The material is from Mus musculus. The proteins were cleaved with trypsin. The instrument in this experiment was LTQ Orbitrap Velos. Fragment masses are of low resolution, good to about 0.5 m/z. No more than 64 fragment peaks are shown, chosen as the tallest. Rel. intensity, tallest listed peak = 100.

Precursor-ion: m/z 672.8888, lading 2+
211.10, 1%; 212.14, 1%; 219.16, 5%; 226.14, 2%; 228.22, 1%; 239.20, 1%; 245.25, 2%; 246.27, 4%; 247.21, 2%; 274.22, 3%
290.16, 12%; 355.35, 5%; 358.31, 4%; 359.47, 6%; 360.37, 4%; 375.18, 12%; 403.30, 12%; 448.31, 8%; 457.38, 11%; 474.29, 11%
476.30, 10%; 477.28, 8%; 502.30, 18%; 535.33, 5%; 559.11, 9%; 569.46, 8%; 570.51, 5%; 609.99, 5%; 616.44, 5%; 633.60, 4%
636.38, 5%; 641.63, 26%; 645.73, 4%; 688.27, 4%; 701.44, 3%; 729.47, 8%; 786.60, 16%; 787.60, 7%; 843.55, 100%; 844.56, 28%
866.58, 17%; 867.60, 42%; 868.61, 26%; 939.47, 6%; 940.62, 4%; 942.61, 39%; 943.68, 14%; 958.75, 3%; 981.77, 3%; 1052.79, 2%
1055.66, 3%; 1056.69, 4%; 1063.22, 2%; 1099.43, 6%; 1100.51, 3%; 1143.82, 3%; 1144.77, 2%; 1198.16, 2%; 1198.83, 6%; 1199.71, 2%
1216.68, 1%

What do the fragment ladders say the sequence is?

The neutral mass calculated from the precursor m/z 672.8888 and charge 2+ is 1343.763 Da.

Series: y; read from: C-terminus; start: water plus a proton (19.018):
y2 246.27: +227.25 = perhaps A + R, or K/Q + V, or L/I + N (order unknown)
y3 359.47: +113.20 = L/I
y5 569.46: +209.99 = perhaps L/I + P (order unknown)
y6 729.47: +160.01 = C(+57.02)
y7 786.60: +57.13 = G
y8 843.55: +56.95 = G
y9 942.61: +99.06 = V
y10 1055.66: +113.05 = L/I
The last y ion falls 289.11 short of MH+, which corresponds to perhaps C(+57.02) + E (order unknown)

b series, read from the N-terminus, beginning at a proton (1.007):
b2 219.16: +218.15 = perhaps A + F, or A + M(+15.99), or M + S (order unknown)
b3 290.16: +71.00 = A
b4 403.30: +113.14 = L/I
b5 502.30: +99.00 = V
b? 616.44: +114.14 = possibly N, or G + G
b? 1198.83: +582.39 = an unresolved gap
From the last b ion up to MH+ less water: 127.93 = K/Q

Given the precursor mass, the b ion at 1198.83 and the y ion at 246.27 break bonds that are 99.32 apart: V

These steps get as far as <218.15>ALVGGC(cam)<209.99>LV(K/Q), leaving the gaps open. Mass does not tell L from I, so L stands for either.

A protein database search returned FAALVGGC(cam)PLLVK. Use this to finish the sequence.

218.15: FA, 218.106 by calculation
209.99: PL, 210.137 by calculation
Whole peptide: calculated 1343.764 Da, measured 1343.763.

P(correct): 0.99
Matched peaks: b2 219.16 | y2-H2O 228.22 | y2 246.27 | b3 290.16 | y3 359.47 | a4 375.18 | b4 403.30 | a5 474.29 | b5 502.30 | y5 569.46 | b7 616.44 | y6 729.47 | y7 786.60 | y7 M+1 787.60 | y8 843.55 | y8 M+1 844.56 | y9 942.61 | y9 M+1 943.68 | y10 1055.66 | b12 1198.83 | b12 M+1 1199.71